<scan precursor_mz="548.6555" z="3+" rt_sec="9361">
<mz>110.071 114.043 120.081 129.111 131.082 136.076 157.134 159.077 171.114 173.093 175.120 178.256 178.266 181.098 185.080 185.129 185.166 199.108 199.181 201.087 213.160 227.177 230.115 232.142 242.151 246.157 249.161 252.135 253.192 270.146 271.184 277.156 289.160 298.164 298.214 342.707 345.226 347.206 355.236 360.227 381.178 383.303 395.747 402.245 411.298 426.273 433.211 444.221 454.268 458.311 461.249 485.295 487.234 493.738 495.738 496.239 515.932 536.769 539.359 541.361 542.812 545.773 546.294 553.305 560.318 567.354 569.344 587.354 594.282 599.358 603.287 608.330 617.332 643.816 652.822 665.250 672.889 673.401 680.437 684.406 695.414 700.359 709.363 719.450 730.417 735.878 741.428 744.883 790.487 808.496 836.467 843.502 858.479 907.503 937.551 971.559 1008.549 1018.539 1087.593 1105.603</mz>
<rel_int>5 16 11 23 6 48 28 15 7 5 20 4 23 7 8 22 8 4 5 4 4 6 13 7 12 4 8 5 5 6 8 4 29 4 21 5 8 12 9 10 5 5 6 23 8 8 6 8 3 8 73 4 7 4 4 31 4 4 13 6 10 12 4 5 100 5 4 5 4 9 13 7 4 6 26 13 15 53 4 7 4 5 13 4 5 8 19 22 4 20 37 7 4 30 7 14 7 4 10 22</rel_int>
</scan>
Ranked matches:
- LALLQPTAYLVNTAR (confident, 99%)
Modified residues: none
Chemical formula: C75H126N20O21
Calculated mass: 1642.9406 Da
Error: +2.4 ppm
Bond coverage: 13 of 14
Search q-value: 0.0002
Species: Rhizobium etli
Residues whose order the peaks leave open: L1-A2
Labelled peaks: [(175.120, "y1"), (246.157, "y2"), (347.206, "y3"), (461.249, "y4"), (560.318, "y5"), (673.401, "y6"), (836.467, "y7"), (907.503, "y8"), (1008.549, "y9"), (1105.603, "y10"), (553.305, "y10(2+)"), (617.332, "y11(2+)"), (730.417, "y13(2+)"), (185.129, "b2"), (298.214, "b3"), (411.298, "b4"), (539.359, "b5"), (808.496, "b8"), (971.559, "b9"), (444.221, "y4-NH3"), (1087.593, "y10-H2O"), (608.330, "y11-H2O(2+)"), (719.450, "b7-H2O"), (790.487, "b8-H2O"), (157.134, "a2"), (383.303, "a4"), (171.114, "internal PT-CO"), (173.093, "internal TA"), (181.098, "internal PT-H2O"), (185.166, "internal LV-CO"), (199.108, "internal PT"), (199.181, "internal LL-CO"), (213.160, "internal LV"), (227.177, "internal LL"), (242.151, "internal LQ"), (249.161, "internal YL-CO"), (252.135, "internal PTA-H2O"), (270.146, "internal PTA"), (277.156, "internal YL"), (355.236, "internal LLQ"), (426.273, "internal ALLQ"), (433.211, "internal PTAY"), (546.294, "internal PTAYL"), (136.076, "Y immonium")]

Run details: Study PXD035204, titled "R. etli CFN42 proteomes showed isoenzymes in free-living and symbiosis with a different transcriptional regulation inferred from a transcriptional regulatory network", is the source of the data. Sample from Rhizobium etli CFN 42. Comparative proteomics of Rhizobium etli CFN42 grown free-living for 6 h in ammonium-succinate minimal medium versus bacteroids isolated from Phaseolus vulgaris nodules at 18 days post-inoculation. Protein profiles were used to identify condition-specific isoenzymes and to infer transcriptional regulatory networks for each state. Conditions of this sample: strain: CFN42; material: bacteroids from root nodules; setting: symbiosis with Phaseolus vulgaris; time: 18 days post-inoculation. Digest: trypsin. Mass spectrometer: LTQ. Fragmentation method: HCD.